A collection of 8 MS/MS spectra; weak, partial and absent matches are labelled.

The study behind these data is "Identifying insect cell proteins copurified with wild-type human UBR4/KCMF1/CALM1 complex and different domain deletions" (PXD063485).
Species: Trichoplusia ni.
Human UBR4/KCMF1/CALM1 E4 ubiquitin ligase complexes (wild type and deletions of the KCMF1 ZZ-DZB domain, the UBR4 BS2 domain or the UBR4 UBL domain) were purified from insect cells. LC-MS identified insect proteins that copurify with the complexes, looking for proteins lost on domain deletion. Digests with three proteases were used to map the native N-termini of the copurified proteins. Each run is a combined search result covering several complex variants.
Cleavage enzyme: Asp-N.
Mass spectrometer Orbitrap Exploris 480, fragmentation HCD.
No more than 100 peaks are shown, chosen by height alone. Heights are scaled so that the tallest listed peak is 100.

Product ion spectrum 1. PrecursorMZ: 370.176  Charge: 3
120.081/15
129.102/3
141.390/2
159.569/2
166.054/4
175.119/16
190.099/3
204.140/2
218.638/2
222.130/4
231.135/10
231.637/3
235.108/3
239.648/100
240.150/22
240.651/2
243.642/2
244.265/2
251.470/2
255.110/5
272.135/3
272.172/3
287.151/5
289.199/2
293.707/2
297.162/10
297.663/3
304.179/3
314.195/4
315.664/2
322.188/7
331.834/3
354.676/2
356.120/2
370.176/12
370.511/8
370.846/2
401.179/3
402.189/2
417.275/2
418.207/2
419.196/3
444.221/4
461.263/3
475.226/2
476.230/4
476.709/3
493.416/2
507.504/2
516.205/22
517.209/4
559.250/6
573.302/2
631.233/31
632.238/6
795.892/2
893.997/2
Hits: {"DREDDFRR": "very strong, 99%"}
Theoretical neutral mass: 1107.5057 Da | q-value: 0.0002
Peaks accounted for: 175.12 [y1] | 239.65 [y3++] | 297.16 [y4++] | 354.68 [y5++] | 419.20 [y6++] | 331.83 [y7+++] | 272.14 [b2] | 401.18 [b3] | 516.21 [b4] | 631.23 [b5] | 314.20 [y2-NH3] | 461.26 [y3-NH3] | 231.14 [y3-NH3++] | 255.11 [b2-NH3] | 370.18 [precursor+++] | 304.18 [FR internal] | 120.08 [immonium F] | 231.64 [y3-NH3++ 13C] | 240.15 [y3++ 13C] | 240.65 [y3++ 13C2] | 297.66 [y4++ 13C] | 370.51 [precursor+++ 13C] | 370.85 [precursor+++ 13C2] | 517.21 [b4 13C] | 632.24 [b5 13C]

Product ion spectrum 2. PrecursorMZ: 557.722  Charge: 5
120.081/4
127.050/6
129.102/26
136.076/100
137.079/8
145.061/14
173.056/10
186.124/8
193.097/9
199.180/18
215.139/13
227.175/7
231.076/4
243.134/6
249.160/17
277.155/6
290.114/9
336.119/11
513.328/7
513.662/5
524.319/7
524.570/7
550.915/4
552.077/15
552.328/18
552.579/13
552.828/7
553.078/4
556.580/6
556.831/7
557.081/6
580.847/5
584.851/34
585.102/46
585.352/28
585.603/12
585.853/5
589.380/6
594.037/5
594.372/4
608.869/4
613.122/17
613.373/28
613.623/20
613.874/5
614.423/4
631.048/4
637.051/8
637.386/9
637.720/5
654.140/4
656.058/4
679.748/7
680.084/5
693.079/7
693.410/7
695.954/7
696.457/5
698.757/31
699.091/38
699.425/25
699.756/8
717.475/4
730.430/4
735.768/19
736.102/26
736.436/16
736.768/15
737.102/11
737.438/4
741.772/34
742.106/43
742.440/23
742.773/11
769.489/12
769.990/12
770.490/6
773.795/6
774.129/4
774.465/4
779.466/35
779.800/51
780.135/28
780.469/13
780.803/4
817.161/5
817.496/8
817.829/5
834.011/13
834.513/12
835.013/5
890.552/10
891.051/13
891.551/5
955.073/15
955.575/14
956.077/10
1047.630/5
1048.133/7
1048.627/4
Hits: {"DGYILEGKELEFYLRKIKSKRAK": "very strong, 99%"}
Theoretical neutral mass: 2783.5698 Da | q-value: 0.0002
Peaks accounted for: 589.38 [y5] | 717.48 [y6] | 614.42 [y10++] | 695.95 [y11++] | 769.49 [y12++] | 513.33 [y12+++] | 834.01 [y13++] | 890.55 [y14++] | 594.04 [y14+++] | 955.07 [y15++] | 637.05 [y15+++] | 679.75 [y16+++] | 1047.63 [y17++] | 698.76 [y17+++] | 741.77 [y18+++] | 779.47 [y19+++] | 817.16 [y20+++] | 173.06 [b2] | 336.12 [b3] | 129.10 [y1-H2O] | 145.06 [a2] | 186.12 [GK internal] | 199.18 [IL-CO internal] | 215.14 [LE-CO internal] | 227.18 [IL internal] | 243.13 [LE internal] | 249.16 [YI-CO internal] | 277.16 [YI internal] | 120.08 [immonium F] | 136.08 [immonium Y] | 137.08 [immonium Y 13C] | 513.66 [y12+++ 13C] | 594.37 [y14+++ 13C] | 637.39 [y15+++ 13C] | 637.72 [y15+++ 13C2] | 680.08 [y16+++ 13C] | 696.46 [y11++ 13C] | 699.09 [y17+++ 13C] | 699.43 [y17+++ 13C2] | 699.76 [y17+++ 13C3] | 742.11 [y18+++ 13C] | 742.44 [y18+++ 13C2] | 742.77 [y18+++ 13C3] | 769.99 [y12++ 13C] | 770.49 [y12++ 13C2] | 779.80 [y19+++ 13C] | 780.14 [y19+++ 13C2] | 780.47 [y19+++ 13C3] | 817.50 [y20+++ 13C] | 817.83 [y20+++ 13C2] | 834.51 [y13++ 13C] | 835.01 [y13++ 13C2] | 891.05 [y14++ 13C] | 891.55 [y14++ 13C2] | 955.58 [y15++ 13C] | 956.08 [y15++ 13C2] | 1048.13 [y17++ 13C] | 1048.63 [y17++ 13C2]

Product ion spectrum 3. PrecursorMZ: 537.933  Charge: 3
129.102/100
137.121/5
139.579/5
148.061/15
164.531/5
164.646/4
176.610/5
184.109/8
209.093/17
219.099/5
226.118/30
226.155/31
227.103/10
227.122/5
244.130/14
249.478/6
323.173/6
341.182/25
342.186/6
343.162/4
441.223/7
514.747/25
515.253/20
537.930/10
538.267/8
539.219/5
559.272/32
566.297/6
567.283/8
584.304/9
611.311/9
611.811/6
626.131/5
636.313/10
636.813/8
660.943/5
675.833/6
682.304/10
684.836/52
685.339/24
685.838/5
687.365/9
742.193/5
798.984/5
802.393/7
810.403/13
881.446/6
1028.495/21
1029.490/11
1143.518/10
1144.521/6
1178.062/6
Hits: {"DKPKDPEDKPKDAE": "very strong, 98%"}
Theoretical neutral mass: 1610.7788 Da | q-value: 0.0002
Peaks accounted for: 148.06 [y1] | 219.10 [y2] | 559.27 [y5] | 687.37 [y6] | 802.39 [y7] | 1028.50 [y9] | 514.75 [y9++] | 1143.52 [y10] | 636.31 [y11++] | 684.84 [y12++] | 244.13 [b2] | 341.18 [b3] | 584.30 [b5] | 810.40 [b7] | 675.83 [y12-H2O++] | 226.12 [b2-H2O] | 227.10 [b2-NH3] | 323.17 [b3-H2O] | 566.30 [b5-H2O] | 567.28 [b5-NH3] | 537.93 [precursor+++] | 226.16 [KP internal] | 682.30 [PKDPED internal] | 227.12 [b2-H2O 13C] | 342.19 [b3 13C] | 515.25 [y9++ 13C] | 538.27 [precursor+++ 13C] | 636.81 [y11++ 13C] | 685.34 [y12++ 13C] | 685.84 [y12++ 13C2] | 1029.49 [y9 13C] | 1144.52 [y10 13C]

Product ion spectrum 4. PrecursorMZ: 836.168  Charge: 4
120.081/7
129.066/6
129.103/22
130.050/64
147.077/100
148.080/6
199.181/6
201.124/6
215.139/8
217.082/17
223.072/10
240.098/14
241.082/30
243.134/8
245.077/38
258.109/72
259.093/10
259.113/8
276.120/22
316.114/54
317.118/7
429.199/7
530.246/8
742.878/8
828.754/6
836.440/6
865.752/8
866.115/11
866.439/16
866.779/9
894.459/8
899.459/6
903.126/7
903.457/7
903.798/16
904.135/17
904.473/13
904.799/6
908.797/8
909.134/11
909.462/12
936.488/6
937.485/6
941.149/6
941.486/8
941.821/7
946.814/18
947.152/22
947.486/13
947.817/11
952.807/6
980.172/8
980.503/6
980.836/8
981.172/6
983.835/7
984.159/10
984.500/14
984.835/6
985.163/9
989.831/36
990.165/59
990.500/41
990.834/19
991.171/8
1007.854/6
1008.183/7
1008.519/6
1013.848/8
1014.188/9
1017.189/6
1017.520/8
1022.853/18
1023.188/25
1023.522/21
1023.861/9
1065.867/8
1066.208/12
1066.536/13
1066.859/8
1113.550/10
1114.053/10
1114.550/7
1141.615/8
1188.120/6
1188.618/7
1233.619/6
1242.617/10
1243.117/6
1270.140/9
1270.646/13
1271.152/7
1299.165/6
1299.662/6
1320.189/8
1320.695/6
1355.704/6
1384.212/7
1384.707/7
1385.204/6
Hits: {"DEAITYKC(cam)PKDREGKSSLFKELLEEVEQ": "very strong, 99%"}
Theoretical neutral mass: 3340.6497 Da | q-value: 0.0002
Peaks accounted for: 147.08 [y1] | 276.12 [y2] | 245.08 [b2] | 316.11 [b3] | 429.20 [b4] | 530.25 [b5] | 1113.55 [b19++] | 866.12 [b22+++] | 903.80 [b23+++] | 946.81 [b24+++] | 989.83 [b25+++] | 1022.85 [b26+++] | 1065.87 [b27+++] | 129.07 [y1-H2O] | 130.05 [y1-NH3] | 258.11 [y2-H2O] | 259.09 [y2-NH3] | 1233.62 [b21-NH3++] | 217.08 [a2] | 201.12 [SL internal] | 215.14 [IT internal] | 243.13 [EL internal] | 120.08 [immonium F] | 148.08 [y1 13C] | 259.11 [y2-H2O 13C] | 317.12 [b3 13C] | 904.14 [b23+++ 13C] | 904.47 [b23+++ 13C2] | 947.15 [b24+++ 13C] | 947.49 [b24+++ 13C2] | 947.82 [b24+++ 13C3] | 990.17 [b25+++ 13C] | 990.50 [b25+++ 13C2] | 990.83 [b25+++ 13C3] | 1023.19 [b26+++ 13C] | 1023.52 [b26+++ 13C2] | 1023.86 [b26+++ 13C3] | 1066.21 [b27+++ 13C] | 1066.54 [b27+++ 13C2] | 1114.05 [b19++ 13C] | 1114.55 [b19++ 13C2]

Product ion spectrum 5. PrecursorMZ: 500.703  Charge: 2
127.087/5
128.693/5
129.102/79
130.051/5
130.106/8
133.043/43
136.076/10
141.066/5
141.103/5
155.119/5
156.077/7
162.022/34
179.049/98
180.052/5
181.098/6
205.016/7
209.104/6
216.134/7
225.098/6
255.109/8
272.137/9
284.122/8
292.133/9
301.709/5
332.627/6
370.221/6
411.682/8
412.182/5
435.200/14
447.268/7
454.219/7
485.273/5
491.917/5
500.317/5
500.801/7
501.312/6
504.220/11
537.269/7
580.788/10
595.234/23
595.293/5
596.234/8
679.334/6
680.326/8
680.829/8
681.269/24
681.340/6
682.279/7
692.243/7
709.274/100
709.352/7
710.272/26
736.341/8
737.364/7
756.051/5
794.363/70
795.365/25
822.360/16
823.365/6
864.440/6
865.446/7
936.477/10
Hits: {"DRYC(cam)NIC(cam)": "very strong, 99%"}
Theoretical neutral mass: 999.3902 Da | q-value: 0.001
Peaks accounted for: 179.05 [y1] | 292.13 [y2] | 272.14 [b2] | 435.20 [b3] | 595.23 [b4] | 709.27 [b5] | 822.36 [b6] | 411.68 [b6++] | 255.11 [b2-NH3] | 692.24 [b5-NH3] | 794.36 [a6] | 133.04 [immonium C(cam)] | 136.08 [immonium Y] | 180.05 [y1 13C] | 412.18 [b6++ 13C] | 596.23 [b4 13C] | 710.27 [b5 13C] | 795.37 [a6 13C] | 823.37 [b6 13C]

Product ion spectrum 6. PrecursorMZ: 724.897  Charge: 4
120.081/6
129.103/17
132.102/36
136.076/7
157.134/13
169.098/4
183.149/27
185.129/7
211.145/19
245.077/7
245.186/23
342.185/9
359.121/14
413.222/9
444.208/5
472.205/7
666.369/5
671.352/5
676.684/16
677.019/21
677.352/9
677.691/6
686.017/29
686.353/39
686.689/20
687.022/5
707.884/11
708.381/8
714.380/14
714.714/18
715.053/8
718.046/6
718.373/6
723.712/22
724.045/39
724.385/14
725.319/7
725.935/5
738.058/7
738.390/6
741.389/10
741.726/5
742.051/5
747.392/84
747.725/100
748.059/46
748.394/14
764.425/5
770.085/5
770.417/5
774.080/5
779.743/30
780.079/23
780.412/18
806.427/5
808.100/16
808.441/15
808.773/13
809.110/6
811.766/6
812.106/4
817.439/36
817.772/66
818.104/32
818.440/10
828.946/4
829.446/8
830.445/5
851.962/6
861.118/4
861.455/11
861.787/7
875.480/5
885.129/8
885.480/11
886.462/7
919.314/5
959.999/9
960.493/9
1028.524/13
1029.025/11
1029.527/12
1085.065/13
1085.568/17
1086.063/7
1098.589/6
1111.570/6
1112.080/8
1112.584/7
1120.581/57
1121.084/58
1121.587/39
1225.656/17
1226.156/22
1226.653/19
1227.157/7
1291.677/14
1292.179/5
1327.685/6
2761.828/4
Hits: {"DENIKTKNITEKIEFDHLAPLMALL": "very strong, 99%"}
Theoretical neutral mass: 2895.5416 Da | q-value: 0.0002
Peaks accounted for: 132.10 [y1] | 245.19 [y2] | 245.08 [b2] | 359.12 [b3] | 472.21 [b4] | 829.45 [b7] | 707.88 [b12++] | 764.43 [b13++] | 828.95 [b14++] | 960.00 [b16++] | 1028.52 [b17++] | 686.02 [b17+++] | 1085.07 [b18++] | 1120.58 [b19++] | 747.39 [b19+++] | 779.74 [b20+++] | 1225.66 [b21++] | 817.44 [b21+++] | 861.12 [b22+++] | 1111.57 [b19-H2O++] | 444.21 [a4] | 157.13 [LA-CO internal] | 169.10 [AP internal] | 183.15 [PL-CO internal] | 185.13 [LA internal] | 211.15 [PL internal] | 342.19 [PLM internal] | 413.22 [APLM internal] | 120.08 [immonium F] | 686.35 [b17+++ 13C] | 686.69 [b17+++ 13C2] | 687.02 [b17+++ 13C3] | 708.38 [b12++ 13C] | 747.73 [b19+++ 13C] | 748.06 [b19+++ 13C2] | 748.39 [b19+++ 13C3] | 780.08 [b20+++ 13C] | 780.41 [b20+++ 13C2] | 817.77 [b21+++ 13C] | 818.10 [b21+++ 13C2] | 818.44 [b21+++ 13C3] | 830.45 [b7 13C] | 861.46 [b22+++ 13C] | 861.79 [b22+++ 13C2] | 960.49 [b16++ 13C] | 1029.03 [b17++ 13C] | 1029.53 [b17++ 13C2] | 1085.57 [b18++ 13C] | 1086.06 [b18++ 13C2] | 1112.08 [b19-H2O++ 13C] | 1112.58 [b19-H2O++ 13C2] | 1121.08 [b19++ 13C] | 1121.59 [b19++ 13C2] | 1226.16 [b21++ 13C] | 1226.65 [b21++ 13C2] | 1227.16 [b21++ 13C3]

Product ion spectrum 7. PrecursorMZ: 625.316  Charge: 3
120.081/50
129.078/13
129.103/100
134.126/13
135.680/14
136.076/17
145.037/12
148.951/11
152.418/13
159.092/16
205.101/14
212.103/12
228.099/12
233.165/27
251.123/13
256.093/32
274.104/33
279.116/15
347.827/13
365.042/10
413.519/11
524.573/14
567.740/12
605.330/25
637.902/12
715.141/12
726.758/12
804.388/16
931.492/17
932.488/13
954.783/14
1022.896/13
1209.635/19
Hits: {"DGTMFITASKDQTAKLF": "weak, 60%"}
Peaks accounted for: 1209.64 [y11] | 605.33 [y11++] | 274.10 [b3] | 256.09 [b3-H2O] | 120.08 [immonium F]

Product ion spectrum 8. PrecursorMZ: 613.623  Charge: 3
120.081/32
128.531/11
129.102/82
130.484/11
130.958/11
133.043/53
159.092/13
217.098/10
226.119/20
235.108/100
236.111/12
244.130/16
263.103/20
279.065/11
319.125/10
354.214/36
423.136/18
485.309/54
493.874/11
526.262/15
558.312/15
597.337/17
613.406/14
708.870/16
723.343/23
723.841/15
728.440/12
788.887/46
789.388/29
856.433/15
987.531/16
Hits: {"DFC(cam)WDKC(cam)VDKPGAKL": "strong, 90%"}
Theoretical neutral mass: 1837.8491 Da | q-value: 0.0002
Peaks accounted for: 485.31 [y5] | 987.53 [y9] | 558.31 [y10++] | 708.87 [y12++] | 788.89 [y13++] | 526.26 [y13+++] | 263.10 [b2] | 423.14 [b3] | 235.11 [a2] | 226.12 [PGA internal] | 244.13 [DK internal] | 354.21 [KPGA internal] | 120.08 [immonium F] | 133.04 [immonium C(cam)] | 159.09 [immonium W] | 236.11 [a2 13C] | 789.39 [y13++ 13C]